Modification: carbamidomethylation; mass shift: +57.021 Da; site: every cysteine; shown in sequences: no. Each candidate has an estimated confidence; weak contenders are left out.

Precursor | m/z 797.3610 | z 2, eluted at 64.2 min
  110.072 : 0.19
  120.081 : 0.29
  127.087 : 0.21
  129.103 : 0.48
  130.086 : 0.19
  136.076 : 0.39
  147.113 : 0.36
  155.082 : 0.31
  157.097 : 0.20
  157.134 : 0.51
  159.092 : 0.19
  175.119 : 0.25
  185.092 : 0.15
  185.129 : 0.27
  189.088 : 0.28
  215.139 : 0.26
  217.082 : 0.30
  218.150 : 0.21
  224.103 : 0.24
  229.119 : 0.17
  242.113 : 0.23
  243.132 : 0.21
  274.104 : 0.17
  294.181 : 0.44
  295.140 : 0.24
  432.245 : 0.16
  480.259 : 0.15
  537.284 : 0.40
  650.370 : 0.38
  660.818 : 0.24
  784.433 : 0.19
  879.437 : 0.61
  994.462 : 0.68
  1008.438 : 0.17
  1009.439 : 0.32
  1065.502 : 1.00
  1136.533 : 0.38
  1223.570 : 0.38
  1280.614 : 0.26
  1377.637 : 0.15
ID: SEGPSAADGGDLGWFK
Confidence: 99%
Alternatives: n/a
Modified residues: none | Molecular formula: C70H100N18O25 | Error: -2.0 ppm | Matched intensity: 70% | Cleavages seen: 12 of 15 | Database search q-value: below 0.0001 | Protein: Peptidylprolyl cis-trans isomerase (MXAN_0468, Q1DF35) | Organism: Myxococcus xanthus | Order taken from the database: S1-E2, G9-D11
Peak annotations: 1065.502 -> y10, 994.462 -> y9, 879.437 -> y8, 129.103 -> y1-H2O, 294.181 -> y2, 537.284 -> y4, 650.370 -> y5, 1136.533 -> y11, 1223.570 -> y12, 147.113 -> y1, 155.082 -> int(GP), 217.082 -> b2, 120.081 -> imm(F), 189.088 -> a2, 660.818 -> y13(2+), 224.103 -> int(GPS-H2O), 242.113 -> int(GPS), 127.087 -> int(GP-CO), 157.097 -> int(PS-CO), 130.086 -> y1-NH3, 159.092 -> imm(W), 274.104 -> b3, 229.119 -> int(DL), 1377.637 -> y14, 480.259 -> y3, 185.092 -> int(PS)

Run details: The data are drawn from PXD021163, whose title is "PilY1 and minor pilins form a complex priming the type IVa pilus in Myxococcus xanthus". Derived from Myxococcus xanthus DK 1622. Sample conditions: strain: DK1622 derivative. Digested with trypsin. Which instrument? Q Exactive.